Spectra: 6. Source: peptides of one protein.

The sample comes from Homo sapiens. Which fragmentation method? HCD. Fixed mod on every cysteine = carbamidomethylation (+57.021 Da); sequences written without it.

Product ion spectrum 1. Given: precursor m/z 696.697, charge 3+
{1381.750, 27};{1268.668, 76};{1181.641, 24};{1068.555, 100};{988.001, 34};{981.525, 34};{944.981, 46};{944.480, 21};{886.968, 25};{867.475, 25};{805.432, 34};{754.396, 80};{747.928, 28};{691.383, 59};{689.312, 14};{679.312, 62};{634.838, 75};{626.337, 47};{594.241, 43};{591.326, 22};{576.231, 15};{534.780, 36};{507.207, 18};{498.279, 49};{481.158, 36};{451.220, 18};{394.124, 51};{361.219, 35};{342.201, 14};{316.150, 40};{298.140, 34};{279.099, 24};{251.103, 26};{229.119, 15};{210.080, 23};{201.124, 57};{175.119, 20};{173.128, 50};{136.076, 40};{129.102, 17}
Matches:
1) LSDYDILSLSNIQQHSVR 0.99
Assignments: 1068.555 y9; 754.396 y6; 1268.668 y11; 634.838 y11^2; 691.383 y12^2; 201.124 b2; 394.124 internal DYD; 173.128 a2; 498.279 y4; 626.337 y5; 944.981 y16^2 13C; 594.241 b5; 316.150 b3; 136.076 imm. Y; 534.780 y9^2; 481.158 internal SDYD; 361.219 y3; 805.432 y14^2; 988.001 y17^2; 981.525 y8; 298.140 b3-H2O; 747.928 y13^2; 1381.750 y12; 251.103 internal DY-CO; 886.968 y15^2; 867.475 y7; 279.099 internal DY; 1181.641 y10; 591.326 y10^2; 944.480 y16^2; 175.119 y1; 507.207 internal DYDI; 229.119 internal DI; 576.231 b5-H2O; 689.312 b6-H2O; 342.201 internal DIL

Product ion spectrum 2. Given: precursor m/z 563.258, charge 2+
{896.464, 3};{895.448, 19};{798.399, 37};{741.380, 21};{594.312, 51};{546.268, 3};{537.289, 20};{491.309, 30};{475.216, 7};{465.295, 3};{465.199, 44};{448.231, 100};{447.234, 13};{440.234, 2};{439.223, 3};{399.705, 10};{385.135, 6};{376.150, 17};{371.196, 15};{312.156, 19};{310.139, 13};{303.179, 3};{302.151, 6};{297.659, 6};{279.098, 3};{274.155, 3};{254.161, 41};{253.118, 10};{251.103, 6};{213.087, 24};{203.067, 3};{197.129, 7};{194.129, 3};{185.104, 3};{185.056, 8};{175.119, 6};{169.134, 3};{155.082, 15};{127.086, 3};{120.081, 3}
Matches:
1) DDPGFGPHQR 0.99
Assignments: 448.231 y8^2; 594.312 y5; 798.399 y7; 213.087 internal DP; 741.380 y6; 537.289 y4; 895.448 y8; 155.082 internal PG; 371.196 y6^2; 399.705 y7^2; 302.151 internal PGF; 385.135 b4; 297.659 y5^2; 175.119 y1; 203.067 a2; 303.179 y2; 120.081 imm. F; 127.086 internal PG-CO; 440.234 y3

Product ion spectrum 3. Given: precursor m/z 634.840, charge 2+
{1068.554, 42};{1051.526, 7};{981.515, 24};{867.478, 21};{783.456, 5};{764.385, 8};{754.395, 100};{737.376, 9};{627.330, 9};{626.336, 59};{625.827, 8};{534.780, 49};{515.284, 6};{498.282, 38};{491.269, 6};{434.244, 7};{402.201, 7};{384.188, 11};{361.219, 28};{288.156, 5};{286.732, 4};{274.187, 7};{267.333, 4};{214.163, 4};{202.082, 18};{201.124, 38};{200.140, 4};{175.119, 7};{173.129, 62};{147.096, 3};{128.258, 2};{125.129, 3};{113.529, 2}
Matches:
1) SLSNIQQHSVR 0.99
Assignments: 754.395 y6; 173.129 a2; 626.336 y5; 534.780 y9^2; 1068.554 y9; 498.282 y4; 201.124 b2; 361.219 y3; 981.515 y8; 867.478 y7; 202.082 internal SN; 384.188 b4-H2O; 737.376 y6-NH3; 625.827 parent-H2O^2; 175.119 y1; 402.201 b4; 1051.526 y9-NH3; 274.187 y2; 434.244 y7^2; 515.284 b5; 491.269 y8^2; 288.156 b3

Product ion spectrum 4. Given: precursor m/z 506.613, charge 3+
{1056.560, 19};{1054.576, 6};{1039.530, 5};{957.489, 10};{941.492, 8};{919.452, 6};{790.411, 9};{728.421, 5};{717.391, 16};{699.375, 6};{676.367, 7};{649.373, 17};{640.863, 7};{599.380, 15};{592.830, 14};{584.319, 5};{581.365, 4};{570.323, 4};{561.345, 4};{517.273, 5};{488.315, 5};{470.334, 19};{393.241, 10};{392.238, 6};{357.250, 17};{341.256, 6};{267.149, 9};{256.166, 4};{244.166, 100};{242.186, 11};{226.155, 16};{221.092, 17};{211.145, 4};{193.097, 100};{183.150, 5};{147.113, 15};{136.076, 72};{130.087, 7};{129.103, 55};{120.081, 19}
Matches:
1) GYLKVDNEELLPK 0.99
Assignments: 193.097 a2; 244.166 y2; 136.076 imm. Y; 129.103 y1-H2O; 1056.560 y9; 470.334 y4; 221.092 b2; 357.250 y3; 649.373 y11^2; 226.155 y2-H2O; 599.380 y5; 147.113 y1; 592.830 y10^2; 242.186 internal LK; 957.489 y8; 790.411 b7; 640.863 y11-NH3^2; 676.367 b6; 130.087 y1-NH3; 341.256 internal LKV; 919.452 b8; 728.421 y6; 183.150 internal LP-CO; 584.319 y10-NH3^2; 1039.530 y9-NH3; 211.145 internal LP; 561.345 b5; 581.365 y5-H2O

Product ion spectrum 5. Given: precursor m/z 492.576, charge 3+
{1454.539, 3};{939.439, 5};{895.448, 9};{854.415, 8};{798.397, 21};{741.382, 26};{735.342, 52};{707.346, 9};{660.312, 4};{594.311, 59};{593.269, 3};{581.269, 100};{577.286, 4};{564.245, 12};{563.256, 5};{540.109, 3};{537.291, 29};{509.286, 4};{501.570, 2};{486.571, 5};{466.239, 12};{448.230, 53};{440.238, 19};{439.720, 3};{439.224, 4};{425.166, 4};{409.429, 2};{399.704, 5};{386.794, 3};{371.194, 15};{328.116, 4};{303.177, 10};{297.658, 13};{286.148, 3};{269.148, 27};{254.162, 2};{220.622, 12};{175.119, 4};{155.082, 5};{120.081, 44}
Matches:
1) RPPDDPGFGPHQR 0.99
Assignments: 581.269 b5; 594.311 y5; 448.230 y8^2; 735.342 b7; 120.081 imm. F; 537.291 y4; 269.148 y4^2; 741.382 y6; 798.397 y7; 440.238 y3; 371.194 y6^2; 297.658 y5^2; 466.239 b4; 564.245 b5-NH3; 220.622 y3^2; 303.177 y2; 895.448 y8; 707.346 a7; 563.256 y10^2; 939.439 b9; 155.082 internal PG; 486.571 parent-H2O^3; 399.704 y7^2; 577.286 y5-NH3; 425.166 internal PPDD; 175.119 y1; 660.312 y12^2; 328.116 internal PDD; 439.720 y8-NH3^2; 286.148 y2-NH3; 254.162 b2

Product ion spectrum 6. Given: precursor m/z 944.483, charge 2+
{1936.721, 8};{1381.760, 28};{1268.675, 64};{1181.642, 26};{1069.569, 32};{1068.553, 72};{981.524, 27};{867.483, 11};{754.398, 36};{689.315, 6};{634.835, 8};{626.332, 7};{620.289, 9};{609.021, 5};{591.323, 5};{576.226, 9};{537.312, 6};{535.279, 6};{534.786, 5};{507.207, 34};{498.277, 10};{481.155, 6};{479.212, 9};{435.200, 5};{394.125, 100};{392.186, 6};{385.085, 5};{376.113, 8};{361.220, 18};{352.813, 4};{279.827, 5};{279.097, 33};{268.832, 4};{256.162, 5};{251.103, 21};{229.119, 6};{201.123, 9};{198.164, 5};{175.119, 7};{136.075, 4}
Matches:
1) DYDILSLSNIQQHSVR 0.99
Assignments: 394.125 b3; 1068.553 y9; 1268.675 y11; 754.398 y6; 507.207 b4; 279.097 b2; 1381.760 y12; 981.524 y8; 1181.642 y10; 251.103 a2; 361.220 y3; 867.483 y7; 498.277 y4; 201.123 internal LS; 479.212 a4; 620.289 b5; 634.835 y11^2; 376.113 b3-H2O; 175.119 y1; 626.332 y5; 689.315 b6-H2O; 229.119 internal DI; 591.323 y10^2; 534.786 y9^2; 136.075 imm. Y

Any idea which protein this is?
Disintegrin and metalloproteinase domain-containing protein 17 (ADAM17, P78536).

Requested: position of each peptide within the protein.
RPPDDPGFGPHQR (19-31), DDPGFGPHQR (22-31), LSDYDILSLSNIQQHSVR (39-56), DYDILSLSNIQQHSVR (41-56), SLSNIQQHSVR (46-56), GYLKVDNEELLPK (185-197).

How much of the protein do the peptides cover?
5% of the sequence (44 out of 824 residues).